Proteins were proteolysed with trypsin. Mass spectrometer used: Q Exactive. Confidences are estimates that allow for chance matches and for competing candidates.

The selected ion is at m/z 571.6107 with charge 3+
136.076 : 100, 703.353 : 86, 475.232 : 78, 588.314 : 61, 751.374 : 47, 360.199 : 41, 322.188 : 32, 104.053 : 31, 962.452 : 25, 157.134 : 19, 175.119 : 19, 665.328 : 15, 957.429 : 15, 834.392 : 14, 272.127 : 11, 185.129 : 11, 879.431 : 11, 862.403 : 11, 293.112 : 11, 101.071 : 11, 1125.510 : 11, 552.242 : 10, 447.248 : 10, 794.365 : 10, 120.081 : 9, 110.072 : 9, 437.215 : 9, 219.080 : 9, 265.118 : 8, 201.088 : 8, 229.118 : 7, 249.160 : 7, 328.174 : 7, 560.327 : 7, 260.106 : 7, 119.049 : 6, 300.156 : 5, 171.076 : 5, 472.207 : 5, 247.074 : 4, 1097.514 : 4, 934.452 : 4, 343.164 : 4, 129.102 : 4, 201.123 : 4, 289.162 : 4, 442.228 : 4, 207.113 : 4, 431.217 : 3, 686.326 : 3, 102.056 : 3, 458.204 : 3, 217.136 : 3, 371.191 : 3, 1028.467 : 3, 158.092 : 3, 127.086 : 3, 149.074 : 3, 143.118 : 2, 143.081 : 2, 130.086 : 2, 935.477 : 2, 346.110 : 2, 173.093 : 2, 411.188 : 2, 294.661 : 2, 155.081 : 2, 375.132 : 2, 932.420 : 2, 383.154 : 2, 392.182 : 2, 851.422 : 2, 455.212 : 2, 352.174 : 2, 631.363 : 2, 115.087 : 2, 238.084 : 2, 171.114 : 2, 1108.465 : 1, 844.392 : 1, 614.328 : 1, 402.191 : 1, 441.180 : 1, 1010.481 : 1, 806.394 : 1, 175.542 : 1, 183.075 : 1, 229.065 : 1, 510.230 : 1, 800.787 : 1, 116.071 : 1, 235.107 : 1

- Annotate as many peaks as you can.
  y1 +R at 175.119 | y2 +N at 289.162 | y3 +A at 360.199 | y6 +YLD at 751.374 | y7 +Q at 879.431 | y8 +M at 1010.481 | b3 +RGN at 328.174 | b6 +FID at 703.353 | b7 +M at 834.392 | b8 +Q at 962.452 | b9 +Y at 1125.510 | y1-NH3 at 158.092 | y4-NH3 at 458.204 | y7-NH3 at 862.403 | y7-H2O²⁺ at 431.217 | y9-NH3 at 1108.465 | b4-H2O²⁺ at 229.118 | b6-NH3 at 686.326 | a7 at 806.394 | a8 at 934.452 | a9 at 1097.514 | int DM-CO at 219.080 | int DM at 247.074 | int MQ at 260.106 | int LDA at 300.156 | int DMQ at 375.132 | int YLD at 392.182 | imm. Q at 101.071 | imm. M at 104.053 | imm. F at 120.081 | imm. Y at 136.076

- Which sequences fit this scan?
  RGNFIDMQYLDANR
Posterior probability: 99%

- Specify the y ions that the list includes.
  y1, y2, y3, y6, y7 and y8.

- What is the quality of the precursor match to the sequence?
  By calculation the m/z is 571.6106, which means an error of +0.1 ppm.